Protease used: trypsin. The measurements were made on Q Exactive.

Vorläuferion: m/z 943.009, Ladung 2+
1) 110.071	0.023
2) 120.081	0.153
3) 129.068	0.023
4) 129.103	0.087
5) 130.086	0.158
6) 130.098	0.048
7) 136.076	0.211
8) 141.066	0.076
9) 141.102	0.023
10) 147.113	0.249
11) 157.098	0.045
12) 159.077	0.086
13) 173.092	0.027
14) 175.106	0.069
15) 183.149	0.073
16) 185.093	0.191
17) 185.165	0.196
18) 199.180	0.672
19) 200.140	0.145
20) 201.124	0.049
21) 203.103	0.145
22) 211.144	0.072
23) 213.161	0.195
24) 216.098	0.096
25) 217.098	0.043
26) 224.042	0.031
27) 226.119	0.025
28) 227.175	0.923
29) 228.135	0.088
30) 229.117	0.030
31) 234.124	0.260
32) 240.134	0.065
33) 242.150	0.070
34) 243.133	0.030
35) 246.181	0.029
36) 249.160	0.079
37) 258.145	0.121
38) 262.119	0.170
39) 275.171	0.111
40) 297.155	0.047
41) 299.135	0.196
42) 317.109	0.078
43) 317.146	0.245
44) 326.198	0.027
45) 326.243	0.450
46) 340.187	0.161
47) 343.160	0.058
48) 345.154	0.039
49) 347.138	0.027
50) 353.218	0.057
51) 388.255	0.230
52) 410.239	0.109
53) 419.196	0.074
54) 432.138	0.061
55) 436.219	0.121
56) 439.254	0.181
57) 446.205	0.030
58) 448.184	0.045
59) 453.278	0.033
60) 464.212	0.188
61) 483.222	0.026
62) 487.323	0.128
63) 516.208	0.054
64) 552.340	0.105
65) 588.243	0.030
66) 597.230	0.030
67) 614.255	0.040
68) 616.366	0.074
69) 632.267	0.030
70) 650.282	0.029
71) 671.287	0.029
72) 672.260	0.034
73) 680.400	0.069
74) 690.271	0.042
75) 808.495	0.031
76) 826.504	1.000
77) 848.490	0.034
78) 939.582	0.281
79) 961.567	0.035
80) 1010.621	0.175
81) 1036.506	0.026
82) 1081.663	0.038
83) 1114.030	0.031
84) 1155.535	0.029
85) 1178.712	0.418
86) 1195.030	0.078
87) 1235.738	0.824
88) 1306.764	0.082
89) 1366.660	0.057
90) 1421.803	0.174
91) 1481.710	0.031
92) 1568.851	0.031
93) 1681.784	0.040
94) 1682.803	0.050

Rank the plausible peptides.
1. TTNFN(+0.98)AGPAALPLEVLQK 0.99

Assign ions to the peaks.
826.504 y7 | 1235.738 y12 | 1178.712 y11 | 939.582 y8 | 234.124 int. NF-CO | 147.113 y1 | 317.146 b3 | 388.255 y3 | 299.135 b3-H2O | 185.165 int. VL-CO | 213.161 int. VL | 185.093 b2-H2O | 464.212 b4 | 439.254 int. PLEV | 1010.621 y9 | 1421.803 y14 | 262.119 int. NF | 340.187 int. PLE | 130.086 y1-NH3 | 120.081 imm F | 203.103 b2 | 487.323 y4 | 258.145 y2-NH3 | 436.219 a4 | 275.171 y2 | 552.340 int. PLEVL | 216.098 int. TN | 129.103 y1-H2O | 1306.764 y13 | 616.366 y5 | 183.149 int. LP-CO | 211.144 int. LP | 242.150 int. LQ | 175.106 a2 | 680.400 int. PLEVLQ | 240.134 int. PAA | 353.218 int. PAAL | 201.124 int. EV-CO | 297.155 int. AGPA | 448.184 int. NFN(+0.98)A | 690.271 b7-NH3 | 1081.663 y10 | 1568.851 y15 | 808.495 y7-H2O | 243.133 int. LE | 229.117 int. EV | 446.205 b4-H2O | 632.267 b6-H2O | 650.282 b6 | 226.119 int. AGP

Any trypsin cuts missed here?
The peptide contains none.